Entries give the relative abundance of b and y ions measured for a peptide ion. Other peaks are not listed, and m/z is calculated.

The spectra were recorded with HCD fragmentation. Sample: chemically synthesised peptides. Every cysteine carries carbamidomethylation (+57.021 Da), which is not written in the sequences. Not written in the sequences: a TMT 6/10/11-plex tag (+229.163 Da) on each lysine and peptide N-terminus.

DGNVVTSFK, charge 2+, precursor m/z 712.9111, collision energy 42
345.197(420) = b1+
376.276(380) = y1+
402.219(200) = b2+
516.262(999) = b3+
523.344(190) = y2+
610.376(210) = y3+
615.330(559) = b4+
711.424(240) = y4+
714.398(270) = b5+
810.492(120) = y5+
815.446(90) = b6+
902.478(50) = b7+
909.561(20) = y6+
1049.547(10) = b8+
1080.625(40) = y8+

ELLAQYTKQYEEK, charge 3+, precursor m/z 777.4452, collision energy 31
359.213(761) = b1+
376.276(714) = y1+
472.297(619) = b2+
505.318(428) = y2+
585.381(619) = b3+
634.361(380) = y3+
641.874(285) = y6++
656.418(380) = b4+
692.398(428) = y7++
703.426(619) = b8++
767.456(714) = b9++
773.930(476) = y8++
784.477(380) = b5+
797.424(571) = y4+
837.959(476) = y9++
848.987(428) = b10++
873.477(999) = y10++
913.509(666) = b11++
925.483(428) = y5+
930.019(761) = y11++
947.540(190) = b6+
978.030(523) = b12++
986.561(951) = y12++
1048.588(95) = b7+
1282.741(95) = y6+
1383.788(95) = y7+

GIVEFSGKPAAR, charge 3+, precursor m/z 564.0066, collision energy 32
175.119(460) = y1+
246.156(40) = y2+
287.192(80) = b1+
400.276(200) = b2+
414.246(240) = y4+
414.766(30) = y6++
458.282(70) = y7++
499.344(170) = b3+
531.817(639) = y8++
596.338(110) = y9++
628.387(619) = b4+
638.887(999) = b8++
645.872(300) = y10++
702.414(130) = y11++
722.932(320) = b10++
758.450(729) = b11++
775.455(120) = b5+
828.525(70) = y6+
862.487(60) = b6+
915.557(110) = y7+
919.509(40) = b7+
1062.626(110) = y8+
1191.668(80) = y9+

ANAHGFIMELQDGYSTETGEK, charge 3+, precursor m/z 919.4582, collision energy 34
312.177(80) = b4++
340.688(480) = b5++
376.276(340) = y1+
414.222(769) = b6++
415.250(40) = b2+
470.764(769) = b7++
486.287(110) = b3+
505.318(120) = y2+
536.284(340) = b8++
562.340(300) = y3+
600.805(999) = b9++
623.346(250) = b4+
657.347(380) = b10++
663.387(380) = y4+
680.368(110) = b5+
721.377(120) = b11++
778.886(230) = y12++
792.430(210) = y5+
807.401(190) = b13++
827.436(240) = b6+
893.478(290) = y6+
940.520(230) = b7+
980.510(500) = y7+
1071.561(140) = b8+
1143.573(90) = y8+
1200.595(450) = y9+
1313.687(90) = b10+
1315.621(190) = y10+
1443.680(80) = y11+
1556.764(40) = y12+

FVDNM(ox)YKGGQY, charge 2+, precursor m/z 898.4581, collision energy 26
377.239(320) = b1+
476.307(280) = b2+
591.334(999) = b3+
686.870(330) = b7++
705.377(140) = b4+
715.381(170) = b8++
743.892(120) = b9++
781.441(170) = y5+
807.921(689) = b10++
852.412(90) = b5+
944.504(170) = y6+
1015.476(70) = b6+
1091.539(50) = y7+
1205.582(440) = y8+
1320.609(190) = y9+
1419.678(190) = y10+